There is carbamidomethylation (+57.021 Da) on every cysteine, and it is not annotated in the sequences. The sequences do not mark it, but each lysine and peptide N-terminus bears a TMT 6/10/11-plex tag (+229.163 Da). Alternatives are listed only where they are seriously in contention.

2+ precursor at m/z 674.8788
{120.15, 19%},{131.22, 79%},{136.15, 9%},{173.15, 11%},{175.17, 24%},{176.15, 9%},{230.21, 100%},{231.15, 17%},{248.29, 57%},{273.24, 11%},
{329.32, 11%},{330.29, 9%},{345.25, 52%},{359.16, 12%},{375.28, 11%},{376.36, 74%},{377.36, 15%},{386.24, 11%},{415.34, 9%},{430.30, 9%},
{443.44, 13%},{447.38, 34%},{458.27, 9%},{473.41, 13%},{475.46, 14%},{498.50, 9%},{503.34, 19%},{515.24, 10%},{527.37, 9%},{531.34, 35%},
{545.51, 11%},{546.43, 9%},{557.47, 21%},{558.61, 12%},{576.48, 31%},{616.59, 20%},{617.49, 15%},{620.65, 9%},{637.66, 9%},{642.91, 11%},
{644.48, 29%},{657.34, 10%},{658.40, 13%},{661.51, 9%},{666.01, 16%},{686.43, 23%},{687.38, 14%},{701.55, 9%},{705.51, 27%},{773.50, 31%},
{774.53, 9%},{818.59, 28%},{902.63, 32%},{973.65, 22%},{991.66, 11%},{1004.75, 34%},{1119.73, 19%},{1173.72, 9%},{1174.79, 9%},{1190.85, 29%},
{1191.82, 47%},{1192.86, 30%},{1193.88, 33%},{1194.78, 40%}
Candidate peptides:
1. DWLEEAK: 0.99
Modifications: only the fixed ones
Calculated mass: 1347.7440 Da
Explained intensity: 36%
Bonds covered: 6 of 6
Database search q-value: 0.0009
From protein: Ras-related protein Rab-39A (RAB39A, Q14964)
Protein positions: 106-112
Measured neutral mass: 1347.743 Da
Order not shown by the fragments: none
Fragment ions:
345.25	b1
376.36	y1
377.36	y1 isotope
447.38	y2
503.34	a2
531.34	b2
576.48	y3
616.59	a3
644.48	b3
666.01	prec-H2O++
705.51	y4
773.50	b4
774.53	b4 isotope
818.59	y5
902.63	b5
973.65	b6
1004.75	y6

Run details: Origin (species): Homo sapiens. Enzymatic digestion was performed using trypsin. The instrument was Orbitrap Fusion, and the fragmentation method was HCD. MS2 resolution: low (0.5 m/z tolerance).